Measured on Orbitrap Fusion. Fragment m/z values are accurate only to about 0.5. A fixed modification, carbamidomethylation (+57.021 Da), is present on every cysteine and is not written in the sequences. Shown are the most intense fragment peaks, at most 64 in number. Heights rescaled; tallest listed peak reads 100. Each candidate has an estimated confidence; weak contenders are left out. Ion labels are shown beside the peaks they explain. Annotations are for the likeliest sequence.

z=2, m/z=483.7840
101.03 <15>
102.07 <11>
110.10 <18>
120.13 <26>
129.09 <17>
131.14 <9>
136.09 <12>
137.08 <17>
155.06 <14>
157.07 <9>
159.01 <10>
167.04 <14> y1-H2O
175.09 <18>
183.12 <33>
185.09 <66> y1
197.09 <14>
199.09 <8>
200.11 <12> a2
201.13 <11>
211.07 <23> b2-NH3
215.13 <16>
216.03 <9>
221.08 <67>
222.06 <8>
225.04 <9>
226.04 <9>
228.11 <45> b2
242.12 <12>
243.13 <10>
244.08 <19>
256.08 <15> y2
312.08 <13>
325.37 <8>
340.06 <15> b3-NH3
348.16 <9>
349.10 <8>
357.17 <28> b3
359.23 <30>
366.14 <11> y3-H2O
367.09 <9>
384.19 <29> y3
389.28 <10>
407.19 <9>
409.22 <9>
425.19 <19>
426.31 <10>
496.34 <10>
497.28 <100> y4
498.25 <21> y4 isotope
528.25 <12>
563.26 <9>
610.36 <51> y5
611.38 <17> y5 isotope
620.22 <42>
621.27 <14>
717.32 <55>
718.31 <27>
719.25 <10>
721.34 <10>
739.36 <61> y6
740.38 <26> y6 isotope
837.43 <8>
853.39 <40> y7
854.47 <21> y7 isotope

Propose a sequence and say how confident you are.
LNEILQAR[+10.0083]
Posterior probability: 99%

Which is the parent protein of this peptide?
Eukaryotic translation initiation factor 3 subunit C-like protein (EIF3CL, B5ME19), residues 334 to 341 (other genes whose proteins hold it: 1).

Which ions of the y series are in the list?
y1, y2, y3, y4, y5, y6 and y7.